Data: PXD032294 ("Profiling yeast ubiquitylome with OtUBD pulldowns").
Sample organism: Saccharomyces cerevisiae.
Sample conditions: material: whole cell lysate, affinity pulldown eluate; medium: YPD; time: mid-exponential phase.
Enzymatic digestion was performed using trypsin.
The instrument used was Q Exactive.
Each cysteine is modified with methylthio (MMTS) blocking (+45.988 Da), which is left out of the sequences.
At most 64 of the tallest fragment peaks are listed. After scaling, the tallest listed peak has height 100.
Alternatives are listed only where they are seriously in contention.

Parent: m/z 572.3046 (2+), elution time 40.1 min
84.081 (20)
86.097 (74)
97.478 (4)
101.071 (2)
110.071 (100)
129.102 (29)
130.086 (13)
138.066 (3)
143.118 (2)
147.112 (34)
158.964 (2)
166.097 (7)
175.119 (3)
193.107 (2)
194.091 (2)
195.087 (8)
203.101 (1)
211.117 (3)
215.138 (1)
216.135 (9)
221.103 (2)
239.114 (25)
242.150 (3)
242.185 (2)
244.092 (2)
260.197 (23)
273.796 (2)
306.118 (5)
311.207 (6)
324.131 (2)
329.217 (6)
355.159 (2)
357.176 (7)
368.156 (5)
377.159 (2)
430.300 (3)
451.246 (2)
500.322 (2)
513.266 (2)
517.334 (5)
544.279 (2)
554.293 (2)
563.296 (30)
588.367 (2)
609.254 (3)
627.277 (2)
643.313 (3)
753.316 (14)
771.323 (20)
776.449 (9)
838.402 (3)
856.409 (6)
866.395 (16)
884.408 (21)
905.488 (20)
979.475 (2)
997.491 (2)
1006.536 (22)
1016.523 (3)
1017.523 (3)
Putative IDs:
1. HTESTASGIIK - confident
Chemical formula: C48H82N14O18 | Calculated monoisotopic mass: 1142.5932 Da | Precursor error: +1.3 ppm | Matched intensity: 83% | Cleavages seen: 9 of 10 | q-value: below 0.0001 | Measured neutral mass: 1142.595 Da | Order taken from the database: S4-T5
What each peak is: H immonium 110.071; L/I immonium 86.097; y1 147.112; prec-H2O++ 563.296; y1-H2O 129.102; b2 239.114; y2 260.197; y10 1006.536; b9 884.408; y9 905.488; b8 771.323; K-NH3 immonium 84.081; b9-H2O 866.395; b8-H2O 753.316; y1-NH3 130.086; y8 776.449; a9 856.409; y5 517.334; b3 368.156; y4 430.300; b6-H2O 609.254; a2 211.117; b10-H2O 979.475; b10 997.491; y6 588.367; b6 627.277; y2-H2O 242.185; b8-H2O++ 377.159; b2-H2O 221.103